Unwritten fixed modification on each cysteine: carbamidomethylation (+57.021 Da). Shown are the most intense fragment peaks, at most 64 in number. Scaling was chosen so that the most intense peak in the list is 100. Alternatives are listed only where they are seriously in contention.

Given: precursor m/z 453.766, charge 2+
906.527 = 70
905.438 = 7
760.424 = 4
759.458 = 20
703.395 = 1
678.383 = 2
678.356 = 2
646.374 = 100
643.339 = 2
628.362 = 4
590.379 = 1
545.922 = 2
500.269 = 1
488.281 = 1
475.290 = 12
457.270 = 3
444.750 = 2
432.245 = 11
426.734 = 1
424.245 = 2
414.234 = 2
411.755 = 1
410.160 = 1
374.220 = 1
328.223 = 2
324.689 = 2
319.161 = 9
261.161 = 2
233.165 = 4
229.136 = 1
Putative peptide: FIK(+86.04)IDGK (90%)
PTMs: hydroxyisobutyrylation on K3
Calculated mass: 905.5222 Da
Backbone bonds with an ion: 6 of 6
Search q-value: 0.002
Protein match: Small ribosomal subunit protein eS4 (Rps4x, P62702)
Position in protein: 69-75
Neutral mass: 905.517 Da
Residues the ladder does not order: none
Annotated peaks: 233.165 [a2] | 261.161 [b2] | 319.161 [y3] | 328.223 [internal IK(+86.04)] | 414.234 [y4-H2O] | 432.245 [y4] | 475.290 [b3] | 500.269 [internal K(+86.04)IDG] | 628.362 [y5-H2O] | 646.374 [y5] | 703.395 [b5] | 759.458 [y6] | 760.424 [b6] | 906.527 [p]

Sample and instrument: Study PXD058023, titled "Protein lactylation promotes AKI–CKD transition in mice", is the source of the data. In terms of species, the sample is from Mus musculus. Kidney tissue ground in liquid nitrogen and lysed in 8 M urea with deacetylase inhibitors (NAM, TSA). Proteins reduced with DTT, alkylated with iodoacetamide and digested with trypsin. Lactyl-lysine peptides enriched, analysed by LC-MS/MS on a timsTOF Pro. The sample: material: kidney. For digestion, trypsin was used. Mass spectrometer used: timsTOF Pro. Multiply charged fragments may be listed at their singly charged m/z, since the data were charge-deconvoluted.